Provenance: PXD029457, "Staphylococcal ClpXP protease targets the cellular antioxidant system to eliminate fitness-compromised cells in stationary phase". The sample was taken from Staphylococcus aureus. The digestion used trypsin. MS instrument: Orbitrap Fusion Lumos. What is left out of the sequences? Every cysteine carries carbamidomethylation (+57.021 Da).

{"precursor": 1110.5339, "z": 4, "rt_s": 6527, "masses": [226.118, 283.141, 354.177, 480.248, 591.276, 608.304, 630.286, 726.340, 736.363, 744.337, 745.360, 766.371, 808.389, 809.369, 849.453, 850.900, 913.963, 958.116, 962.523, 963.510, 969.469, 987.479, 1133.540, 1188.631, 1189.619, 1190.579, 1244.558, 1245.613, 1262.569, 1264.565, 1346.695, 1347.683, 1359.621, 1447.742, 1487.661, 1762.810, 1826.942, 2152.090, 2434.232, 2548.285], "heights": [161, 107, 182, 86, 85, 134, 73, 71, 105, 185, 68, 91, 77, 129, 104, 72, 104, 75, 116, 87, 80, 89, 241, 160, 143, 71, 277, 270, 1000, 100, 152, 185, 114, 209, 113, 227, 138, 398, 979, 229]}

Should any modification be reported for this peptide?
Nope.

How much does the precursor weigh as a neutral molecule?
Applying (m/z − 1.00728) × 4 yields 4438.106 Da.

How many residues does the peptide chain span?
The peptide is 38 residues long.

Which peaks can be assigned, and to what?
PQ internal 226.118, NPA internal 283.141, PQQ internal 354.177, y4 480.248, y5-NH3 591.276, y5 608.304, PQQFE internal 630.286, y6 736.363, b12^2 744.337, b6 766.371, b13^2 808.389, y7 849.453, y16^2 913.963, y8 962.523, y17^2 963.510, b9 1133.540, y10 1188.631, b10-H2O 1244.558, b10 1262.569, y12 1346.695, b11 1359.621, y13 1447.742, b12 1487.661, b14 1762.810, y16 1826.942, y19 2152.090, y22 2434.232, y23 2548.285

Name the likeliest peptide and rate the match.
ELKEEHGYFEPQQFENPANPEVHELTTGPELLQQFEGK
Confidence in the match: 99%
Runners-up: -